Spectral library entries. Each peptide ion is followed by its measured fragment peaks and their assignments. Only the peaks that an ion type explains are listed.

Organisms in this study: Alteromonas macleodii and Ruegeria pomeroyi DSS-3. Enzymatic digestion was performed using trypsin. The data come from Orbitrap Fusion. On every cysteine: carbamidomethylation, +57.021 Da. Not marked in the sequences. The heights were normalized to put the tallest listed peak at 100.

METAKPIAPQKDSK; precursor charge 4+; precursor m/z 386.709
216.135 20 y2-18
233.096 47 a2
234.146 100 y2
261.091 24 b2
282.182 25 internal-PIA
343.185 7 y6-17^2
344.128 8 b3-18
349.173 31 y3
351.694 49 y6^2
410.276 8 internal-AKPI
459.258 7 y4-18
469.243 23 internal-PQKD
477.271 32 y4
492.281 25 y9^2
587.316 6 y5-18
588.303 18 y5-17
702.379 68 y6
773.415 28 y7
P(correct): 0.99